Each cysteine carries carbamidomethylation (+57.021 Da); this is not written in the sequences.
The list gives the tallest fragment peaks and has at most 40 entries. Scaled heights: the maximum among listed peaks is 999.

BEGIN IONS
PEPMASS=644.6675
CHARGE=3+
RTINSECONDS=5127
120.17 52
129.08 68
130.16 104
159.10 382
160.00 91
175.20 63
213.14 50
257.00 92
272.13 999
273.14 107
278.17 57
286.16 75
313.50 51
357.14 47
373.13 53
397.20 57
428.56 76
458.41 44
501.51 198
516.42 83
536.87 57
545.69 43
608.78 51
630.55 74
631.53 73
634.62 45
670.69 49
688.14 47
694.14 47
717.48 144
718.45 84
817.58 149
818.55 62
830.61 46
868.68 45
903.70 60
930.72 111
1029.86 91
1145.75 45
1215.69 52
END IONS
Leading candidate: IAKDLFEIVWSEGGDPR
Match confidence: 0.99
PTMs: none; Elemental formula: C88H134N22O27; Monoisotopic mass: 1930.9789 Da; Precursor error: +0.9 ppm; Matched intensity: 67%; Cleavages seen: 10 of 16; Source protein: Aspartyl/glutamyl-tRNA(Asn/Gln) amidotransferase subunit B (gatB, A9VWZ8); Location: 401-417; Protein's organism: Methylorubrum extorquens; Neutral mass: 1930.981 Da; Stretches of unproven order: I1-K3, L5-E7, G13-D15
Identified fragments: y(2) (272.13), immonium W (159.10), y(5) (501.51), b(7) (817.58), y(7) (717.48), b(8) (930.72), b(9) (1029.86), y(7) isotope (718.45), b(4) (428.56), y(6) (630.55), y(1) (175.20), b(7) isotope (818.55), y(8) (903.70), immonium F (120.17), b(10) (1215.69), b(3) (313.50), b(10)++ (608.78), b(6)-H2O (670.69)

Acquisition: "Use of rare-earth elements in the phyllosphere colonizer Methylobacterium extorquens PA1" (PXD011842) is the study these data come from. The origin of the sample is Methylorubrum extorquens PA1. Sample conditions: strain: PA1; material: bacterial cells. Enzyme: trypsin. The peptide ions were fragmented by HCD; the mass spectrometer was Orbitrap Fusion. Fragment tolerance: 0.5 m/z.